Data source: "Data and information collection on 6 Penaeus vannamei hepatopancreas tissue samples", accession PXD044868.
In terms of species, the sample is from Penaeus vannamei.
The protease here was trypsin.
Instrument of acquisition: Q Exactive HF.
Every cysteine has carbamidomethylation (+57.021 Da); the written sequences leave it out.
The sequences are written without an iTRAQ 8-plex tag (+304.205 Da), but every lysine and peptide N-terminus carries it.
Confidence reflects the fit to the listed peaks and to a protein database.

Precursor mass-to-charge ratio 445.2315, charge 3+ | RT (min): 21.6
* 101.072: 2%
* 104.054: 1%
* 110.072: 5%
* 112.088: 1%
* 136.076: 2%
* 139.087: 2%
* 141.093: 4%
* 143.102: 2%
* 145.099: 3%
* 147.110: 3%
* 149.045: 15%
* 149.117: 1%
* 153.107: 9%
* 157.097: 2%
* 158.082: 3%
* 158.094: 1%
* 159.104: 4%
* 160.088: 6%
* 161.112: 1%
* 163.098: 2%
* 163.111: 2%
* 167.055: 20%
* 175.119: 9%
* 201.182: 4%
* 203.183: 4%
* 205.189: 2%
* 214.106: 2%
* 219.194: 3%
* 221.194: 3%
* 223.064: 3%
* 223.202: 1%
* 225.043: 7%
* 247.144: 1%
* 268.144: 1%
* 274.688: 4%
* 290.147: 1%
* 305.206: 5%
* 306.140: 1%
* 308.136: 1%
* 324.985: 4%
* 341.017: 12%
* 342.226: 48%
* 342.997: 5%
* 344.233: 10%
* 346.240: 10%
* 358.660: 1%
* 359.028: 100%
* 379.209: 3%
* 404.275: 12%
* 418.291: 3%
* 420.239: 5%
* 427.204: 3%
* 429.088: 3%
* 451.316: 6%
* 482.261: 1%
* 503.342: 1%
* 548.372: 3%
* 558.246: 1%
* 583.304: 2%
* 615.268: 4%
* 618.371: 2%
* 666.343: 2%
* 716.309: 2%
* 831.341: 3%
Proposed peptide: VVDTGMHDR (90%)
Calculated mass: 1332.6763 Da; Precursor mass error: -2.7 ppm; Intensity explained: 13%; Bond coverage: 8 of 8; Organism: Penaeus vannamei
Explained peaks: [(104.054, "Imm-M"), (110.072, "Imm-H"), (112.088, "Imm-R-NH3"), (158.094, "y1-NH3"), (175.119, "y1"), (214.106, "y3^2"), (290.147, "y2"), (308.136, "y5^2"), (358.660, "y6^2"), (404.275, "b1"), (427.204, "y3"), (503.342, "b2"), (558.246, "y4"), (615.268, "y5"), (618.371, "b3"), (716.309, "y6"), (831.341, "y7")]